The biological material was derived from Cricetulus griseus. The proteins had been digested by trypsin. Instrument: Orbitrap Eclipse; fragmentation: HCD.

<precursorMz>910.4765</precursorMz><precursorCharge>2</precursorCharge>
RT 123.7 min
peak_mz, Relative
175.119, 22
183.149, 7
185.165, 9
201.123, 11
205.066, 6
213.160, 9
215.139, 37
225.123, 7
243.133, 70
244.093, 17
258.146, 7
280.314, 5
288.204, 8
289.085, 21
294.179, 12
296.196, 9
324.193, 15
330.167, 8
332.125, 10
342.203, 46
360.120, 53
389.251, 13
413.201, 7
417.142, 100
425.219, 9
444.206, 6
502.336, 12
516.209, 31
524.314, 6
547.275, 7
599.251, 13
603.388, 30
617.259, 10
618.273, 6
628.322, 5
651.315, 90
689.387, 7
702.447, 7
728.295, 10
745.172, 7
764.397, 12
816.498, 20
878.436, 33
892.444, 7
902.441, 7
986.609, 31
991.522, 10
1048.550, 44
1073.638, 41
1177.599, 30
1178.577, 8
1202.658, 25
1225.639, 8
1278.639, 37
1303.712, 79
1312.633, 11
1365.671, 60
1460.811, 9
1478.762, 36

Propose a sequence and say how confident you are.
{"ELVLSTEGINLPEMFK": "confident, 99%"}

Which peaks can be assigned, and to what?
y5 = 651.315, b2 = 243.133, y12 = 1365.671, b3 = 342.203, y9 = 1048.550, y11 = 1278.639, a2 = 215.139, y13 = 1478.762, y7 = 878.436, y10 = 1177.599, b3-18 = 324.193, y2 = 294.179, y6 = 764.397, internal LS = 201.123, y8 = 991.522, internal LV = 213.160, y3 = 425.219, internal LV-28 = 185.165, b2-18 = 225.123, b5-18 = 524.314

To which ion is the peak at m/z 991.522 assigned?
The signal at m/z 991.522 is annotated y8: the last 8 residues (INLPEMFK), charge 1+.